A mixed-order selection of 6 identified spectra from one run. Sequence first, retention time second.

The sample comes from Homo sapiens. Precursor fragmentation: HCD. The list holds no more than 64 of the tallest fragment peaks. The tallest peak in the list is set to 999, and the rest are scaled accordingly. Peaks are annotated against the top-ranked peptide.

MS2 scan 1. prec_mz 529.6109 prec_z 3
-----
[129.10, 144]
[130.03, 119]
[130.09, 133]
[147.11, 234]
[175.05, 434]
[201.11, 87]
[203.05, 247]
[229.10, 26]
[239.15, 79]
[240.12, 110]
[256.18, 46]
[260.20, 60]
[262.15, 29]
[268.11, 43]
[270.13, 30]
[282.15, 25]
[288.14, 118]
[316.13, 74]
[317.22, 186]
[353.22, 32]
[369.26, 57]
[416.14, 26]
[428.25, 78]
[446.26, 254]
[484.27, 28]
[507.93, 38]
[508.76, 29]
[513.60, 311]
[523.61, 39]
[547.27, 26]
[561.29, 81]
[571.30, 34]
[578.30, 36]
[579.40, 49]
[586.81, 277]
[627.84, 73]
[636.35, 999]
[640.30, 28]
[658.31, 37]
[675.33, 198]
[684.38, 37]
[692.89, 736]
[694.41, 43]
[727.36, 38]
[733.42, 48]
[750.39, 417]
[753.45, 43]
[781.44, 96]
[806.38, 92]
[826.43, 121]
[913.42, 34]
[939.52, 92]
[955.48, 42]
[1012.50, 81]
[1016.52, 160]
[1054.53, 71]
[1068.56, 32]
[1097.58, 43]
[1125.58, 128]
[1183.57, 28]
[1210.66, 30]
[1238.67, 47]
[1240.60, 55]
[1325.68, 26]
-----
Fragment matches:
147.11 → y1 +K
260.20 → y2 +L
317.22 → y3 +G
446.26 → y4 +E
561.29 → y5 +D
675.33 → y6 +N
806.38 → y7 +M
1016.52 → y9 +PL
508.76 → y9++
586.81 → y10++ +R
636.35 → y11++ +V
692.89 → y12++ +L
203.05 → b1 +[Acetyl]-C[Carbamidomethyl]
316.13 → b2 +L
571.30 → b4 +VR
781.44 → b6 +PL
129.10 → y1-H2O
130.09 → y1-NH3
428.25 → y4-H2O
658.31 → y6-NH3
578.30 → y10-NH3++
627.84 → y11-NH3++
175.05 → a1
288.14 → a2
753.45 → a6
523.61 → parent-H2O+++
256.18 → internal VR
369.26 → internal LVR
416.14 → internal NDEG
Putative IDs:
- [Acetyl]-C[Carbamidomethyl]LVRPLMNDEGLK (confidence 99%)
Retention time: 36.9 min

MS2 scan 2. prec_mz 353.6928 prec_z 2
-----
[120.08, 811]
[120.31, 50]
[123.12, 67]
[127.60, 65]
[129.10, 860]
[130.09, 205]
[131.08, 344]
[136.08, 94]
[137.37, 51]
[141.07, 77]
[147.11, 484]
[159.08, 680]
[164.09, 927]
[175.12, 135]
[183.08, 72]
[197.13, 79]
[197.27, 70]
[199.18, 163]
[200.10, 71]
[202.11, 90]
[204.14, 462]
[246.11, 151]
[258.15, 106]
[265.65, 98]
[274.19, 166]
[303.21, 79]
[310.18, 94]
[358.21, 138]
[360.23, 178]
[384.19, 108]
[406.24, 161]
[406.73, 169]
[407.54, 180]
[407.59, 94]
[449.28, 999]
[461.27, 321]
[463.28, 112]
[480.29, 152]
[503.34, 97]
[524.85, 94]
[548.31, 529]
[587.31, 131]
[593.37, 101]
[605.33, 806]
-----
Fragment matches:
147.11 → y1 +K
204.14 → y2 +G
303.21 → y3 +V
360.23 → y4 +G
461.27 → y5 +T
548.31 → y6 +S
605.33 → y7 +G
159.08 → b2 +TG
246.11 → b3 +S
129.10 → y1-H2O
130.09 → y1-NH3
265.65 → y6-H2O++
587.31 → y7-H2O
141.07 → b2-H2O
131.08 → a2
258.15 → internal TGV
Putative IDs:
- TGSTGVGK (confidence 99%)
Retention time: 39.5 min

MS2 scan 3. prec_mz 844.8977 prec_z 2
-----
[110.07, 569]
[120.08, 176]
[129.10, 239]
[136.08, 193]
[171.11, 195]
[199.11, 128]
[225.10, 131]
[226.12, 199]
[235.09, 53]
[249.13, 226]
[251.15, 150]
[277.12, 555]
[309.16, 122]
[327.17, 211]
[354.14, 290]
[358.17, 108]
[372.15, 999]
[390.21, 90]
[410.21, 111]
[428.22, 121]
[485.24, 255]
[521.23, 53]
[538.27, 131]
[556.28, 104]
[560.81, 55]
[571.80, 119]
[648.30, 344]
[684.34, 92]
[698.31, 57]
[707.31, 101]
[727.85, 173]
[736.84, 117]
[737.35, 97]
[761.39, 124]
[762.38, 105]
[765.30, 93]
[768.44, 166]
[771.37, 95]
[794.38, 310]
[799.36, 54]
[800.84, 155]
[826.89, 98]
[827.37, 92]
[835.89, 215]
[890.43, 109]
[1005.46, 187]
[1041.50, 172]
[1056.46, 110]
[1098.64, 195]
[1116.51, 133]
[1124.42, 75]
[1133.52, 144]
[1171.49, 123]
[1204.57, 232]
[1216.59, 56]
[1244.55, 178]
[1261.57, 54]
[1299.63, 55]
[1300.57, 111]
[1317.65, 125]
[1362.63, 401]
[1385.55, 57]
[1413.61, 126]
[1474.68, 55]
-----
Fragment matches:
235.09 → y2 +SE
372.15 → y3 +H
485.24 → y4 +I
648.30 → y5 +Y
761.39 → y6 +L
890.43 → y7 +E
1005.46 → y8 +D
1133.52 → y9 +Q
1261.57 → y10 +Q
1362.63 → y11 +T
794.38 → y13++ +PQ
199.11 → b2 +TP
327.17 → b3 +Q
428.22 → b4 +T
556.28 → b5 +Q
684.34 → b6 +Q
799.36 → b7 +D
1041.50 → b9 +EL
1204.57 → b10 +Y
1317.65 → b11 +I
727.85 → b12++ +H
771.37 → b13++ +S
354.14 → y3-H2O
1116.51 → y9-NH3
1244.55 → y10-NH3
736.84 → y12-H2O++
309.16 → b3-H2O
410.21 → b4-H2O
538.27 → b5-H2O
1299.63 → b11-H2O
762.38 → b13-H2O++
171.11 → a2
835.89 → parent-H2O++
225.10 → internal HS
226.12 → internal PQ
251.15 → internal IH
358.17 → internal DEL
698.31 → internal PQTQQD
110.07 → H immonium
136.08 → Y immonium
Putative IDs:
- TPQTQQDELYIHSE (confidence 99%)
Retention time: 38.8 min

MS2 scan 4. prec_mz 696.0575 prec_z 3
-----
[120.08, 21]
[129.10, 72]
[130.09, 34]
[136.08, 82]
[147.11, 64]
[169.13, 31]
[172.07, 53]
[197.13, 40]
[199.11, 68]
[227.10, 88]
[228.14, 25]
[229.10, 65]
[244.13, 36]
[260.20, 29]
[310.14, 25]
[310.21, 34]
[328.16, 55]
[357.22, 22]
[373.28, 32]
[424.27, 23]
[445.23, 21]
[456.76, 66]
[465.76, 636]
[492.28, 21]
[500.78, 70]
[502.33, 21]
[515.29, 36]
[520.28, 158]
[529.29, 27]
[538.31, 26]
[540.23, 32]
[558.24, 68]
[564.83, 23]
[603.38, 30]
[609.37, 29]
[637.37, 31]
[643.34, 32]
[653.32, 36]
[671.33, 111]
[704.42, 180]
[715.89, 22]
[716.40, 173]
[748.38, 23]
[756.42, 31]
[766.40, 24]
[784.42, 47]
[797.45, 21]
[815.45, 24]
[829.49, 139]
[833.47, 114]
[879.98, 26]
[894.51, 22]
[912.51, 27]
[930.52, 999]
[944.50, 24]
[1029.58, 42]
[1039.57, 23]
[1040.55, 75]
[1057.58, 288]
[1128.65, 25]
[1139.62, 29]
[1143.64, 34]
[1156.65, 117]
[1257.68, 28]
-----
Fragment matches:
147.11 → y1 +K
260.20 → y2 +L
373.28 → y3 +L
502.33 → y4 +E
603.38 → y5 +T
704.42 → y6 +T
833.47 → y7 +E
930.52 → y8 +P
465.76 → y8++
1029.58 → y9 +V
515.29 → y9++
1143.64 → y11 +GG
1257.68 → y12 +N
244.13 → b2 +KD
357.22 → b3 +L
520.28 → b4 +Y
716.40 → b6 +PV
829.49 → b7 +I
500.78 → b9++ +NG
1057.58 → b10 +G
529.29 → b10++
1156.65 → b11 +V
129.10 → y1-H2O
130.09 → y1-NH3
815.45 → y7-H2O
912.51 → y8-H2O
456.76 → y8-H2O++
227.10 → b2-NH3
1039.57 → b10-H2O
1040.55 → b10-NH3
1139.62 → b11-NH3
784.42 → b15-NH3++
1128.65 → a11
169.13 → internal PV-CO
172.07 → internal NG
197.13 → internal PV
228.14 → internal IN
229.10 → internal NGG
310.21 → internal PVI
445.23 → internal TTEL
538.31 → internal PVINGG
558.24 → internal PETTE
671.33 → internal PETTEL
136.08 → Y immonium
Putative IDs:
- KDLYPVINGGVPETTELLK (confidence 99%)
Retention time: 54.5 min

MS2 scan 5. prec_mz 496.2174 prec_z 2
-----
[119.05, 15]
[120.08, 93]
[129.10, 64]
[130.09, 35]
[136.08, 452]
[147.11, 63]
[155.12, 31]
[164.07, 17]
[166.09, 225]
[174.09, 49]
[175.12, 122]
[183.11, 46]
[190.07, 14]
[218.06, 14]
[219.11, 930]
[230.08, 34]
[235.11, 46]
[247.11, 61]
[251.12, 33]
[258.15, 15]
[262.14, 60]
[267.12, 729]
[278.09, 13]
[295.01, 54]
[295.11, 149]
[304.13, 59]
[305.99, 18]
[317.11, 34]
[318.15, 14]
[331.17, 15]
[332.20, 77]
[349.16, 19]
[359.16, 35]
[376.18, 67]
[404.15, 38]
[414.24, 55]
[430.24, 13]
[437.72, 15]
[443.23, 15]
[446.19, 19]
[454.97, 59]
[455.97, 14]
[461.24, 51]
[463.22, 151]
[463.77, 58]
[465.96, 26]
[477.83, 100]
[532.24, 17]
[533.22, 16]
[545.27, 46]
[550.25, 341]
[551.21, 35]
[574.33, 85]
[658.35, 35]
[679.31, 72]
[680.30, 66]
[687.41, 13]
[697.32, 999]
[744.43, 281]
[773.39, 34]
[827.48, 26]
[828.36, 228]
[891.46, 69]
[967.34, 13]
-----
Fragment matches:
147.11 → y1 +K
262.14 → y2 +D
376.18 → y3 +N
463.22 → y4 +S
550.25 → y5 +S
697.32 → y6 +F
349.16 → y6++
828.36 → y7 +M
295.11 → b2 +YM
129.10 → y1-H2O
130.09 → y1-NH3
359.16 → y3-NH3
446.19 → y4-NH3
532.24 → y5-H2O
533.22 → y5-NH3
679.31 → y6-H2O
680.30 → y6-NH3
267.12 → a2
235.11 → internal FS
317.11 → internal SND
404.15 → internal SSND
120.08 → F immonium
136.08 → Y immonium
Putative IDs:
- YMFSSNDK (confidence 99%)
Probable co-eluting peptide: VM[Oxidation]GLIEGQK, 2+, precursor 495.77. Ions: b2 247.11, b3 304.13, y3 332.20, y4 461.24, y5 574.33, y6 687.41, y7 744.43, y8 891.46
Retention time: 34.9 min

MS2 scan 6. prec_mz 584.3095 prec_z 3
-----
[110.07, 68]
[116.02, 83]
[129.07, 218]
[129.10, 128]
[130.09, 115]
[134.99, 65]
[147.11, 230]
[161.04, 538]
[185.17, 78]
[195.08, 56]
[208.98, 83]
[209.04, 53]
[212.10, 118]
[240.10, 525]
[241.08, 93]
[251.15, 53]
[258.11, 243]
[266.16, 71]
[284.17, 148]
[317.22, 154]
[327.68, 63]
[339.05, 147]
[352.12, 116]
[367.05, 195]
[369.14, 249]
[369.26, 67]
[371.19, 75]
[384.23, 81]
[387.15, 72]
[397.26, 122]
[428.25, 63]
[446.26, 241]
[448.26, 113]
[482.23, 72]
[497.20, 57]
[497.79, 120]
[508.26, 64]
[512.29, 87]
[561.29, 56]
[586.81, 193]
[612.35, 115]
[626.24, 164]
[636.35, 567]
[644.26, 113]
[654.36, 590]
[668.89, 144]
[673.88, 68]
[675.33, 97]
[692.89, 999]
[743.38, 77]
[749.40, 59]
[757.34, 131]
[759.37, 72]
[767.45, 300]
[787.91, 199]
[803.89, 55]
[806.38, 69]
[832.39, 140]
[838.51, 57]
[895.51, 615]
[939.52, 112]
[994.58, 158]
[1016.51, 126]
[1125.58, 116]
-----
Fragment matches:
147.11 → y1 +K
284.17 → y2 +H
397.26 → y3 +L
512.29 → y4 +D
654.36 → y6 +AA
327.68 → y6++
767.45 → y7 +L
384.23 → y7++
895.51 → y9 +GA
448.26 → y9++
994.58 → y10 +V
497.79 → y10++
258.11 → b2 +EQ
387.15 → b3 +E
644.26 → b5 +QE
757.34 → b6 +L
129.10 → y1-H2O
130.09 → y1-NH3
266.16 → y2-H2O
636.35 → y6-H2O
673.88 → y13-H2O++
240.10 → b2-H2O
241.08 → b2-NH3
369.14 → b3-H2O
497.20 → b4-H2O
626.24 → b5-H2O
129.07 → internal GA
251.15 → internal LH
371.19 → internal QEL
110.07 → H immonium
Putative IDs:
- EQEQELVGALAADLHK (confidence 99%)
Retention time: 55.1 min